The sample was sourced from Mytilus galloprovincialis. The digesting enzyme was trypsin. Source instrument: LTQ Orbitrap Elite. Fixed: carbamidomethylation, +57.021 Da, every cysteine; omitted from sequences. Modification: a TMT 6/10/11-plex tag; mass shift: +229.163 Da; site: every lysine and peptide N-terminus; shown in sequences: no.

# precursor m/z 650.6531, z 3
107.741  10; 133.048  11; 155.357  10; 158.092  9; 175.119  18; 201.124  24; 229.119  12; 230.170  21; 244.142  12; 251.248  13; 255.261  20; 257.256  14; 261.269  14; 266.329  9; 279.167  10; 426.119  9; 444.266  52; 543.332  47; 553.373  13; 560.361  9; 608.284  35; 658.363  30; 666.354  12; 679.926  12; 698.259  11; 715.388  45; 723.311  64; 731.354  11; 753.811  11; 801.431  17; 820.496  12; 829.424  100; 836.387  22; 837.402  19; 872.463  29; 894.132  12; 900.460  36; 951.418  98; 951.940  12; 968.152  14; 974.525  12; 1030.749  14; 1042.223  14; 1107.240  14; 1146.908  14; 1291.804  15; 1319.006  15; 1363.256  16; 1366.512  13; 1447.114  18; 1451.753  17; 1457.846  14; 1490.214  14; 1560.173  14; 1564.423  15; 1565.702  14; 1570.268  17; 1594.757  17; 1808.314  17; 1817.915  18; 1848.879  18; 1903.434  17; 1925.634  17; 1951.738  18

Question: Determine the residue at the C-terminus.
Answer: That is arginine (R).

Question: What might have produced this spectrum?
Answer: VDVN(deam)GNAVDIDMTNSR
Confidence: confident, 99%
Close rivals: none

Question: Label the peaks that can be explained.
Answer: 158.092 = y1-NH3+ | 175.119 = y1+ | 201.124 = internal-DI-CO | 229.119 = internal-DI | 230.170 = tag ion | 244.142 = y2-H2O+ | 444.266 = b2+ | 543.332 = b3+ | 608.284 = y5+ | 658.363 = b4+ | 715.388 = b5+ | 723.311 = y6+ | 801.431 = a6+ | 829.424 = b6+ | 836.387 = y7+ | 872.463 = a7+ | 900.460 = b7+ | 951.418 = y8+

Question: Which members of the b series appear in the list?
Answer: b2, b3, b4, b5, b6 and b7.

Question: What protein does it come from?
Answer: Hemicentin (MGAL_10B052986, A0A8B6GHQ6), residues 2934 to 2949 (other genes whose proteins hold it: 1).